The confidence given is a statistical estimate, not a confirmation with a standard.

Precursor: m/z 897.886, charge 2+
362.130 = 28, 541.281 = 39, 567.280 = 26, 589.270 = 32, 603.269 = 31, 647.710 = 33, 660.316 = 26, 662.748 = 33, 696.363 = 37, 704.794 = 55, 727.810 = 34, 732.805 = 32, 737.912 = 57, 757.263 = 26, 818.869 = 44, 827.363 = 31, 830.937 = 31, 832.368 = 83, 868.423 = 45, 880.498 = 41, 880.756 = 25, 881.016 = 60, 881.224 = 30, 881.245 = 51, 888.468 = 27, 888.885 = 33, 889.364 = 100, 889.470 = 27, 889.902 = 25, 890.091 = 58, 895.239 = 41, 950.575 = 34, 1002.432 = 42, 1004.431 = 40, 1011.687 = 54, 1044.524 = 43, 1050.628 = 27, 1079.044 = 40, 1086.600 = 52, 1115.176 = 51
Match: [Acetyl]-TKDYQDFQHLDNDN (strong, 90%)
Modified residues: acetylation on the N-terminus
Bonds covered: 4 of 13
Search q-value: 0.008
Observed mass: 1793.757 Da
Order not shown by the fragments: T1-D3, Y4-D6, F7-H9, L10-D11, N12-N14
Identified fragments: {"y_3": 362.130, "b_9++": 603.269, "y_11++": 704.794, "prec-H2O++": 888.885, "prec-NH3++": 889.364, "y_8": 1002.432}

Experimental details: In terms of species, the sample is from Mus musculus. Sample details: material: liver; extract: endogenous peptide extract. There was no protease digestion in this experiment. Tandem mass spectra were obtained on timsTOF HT.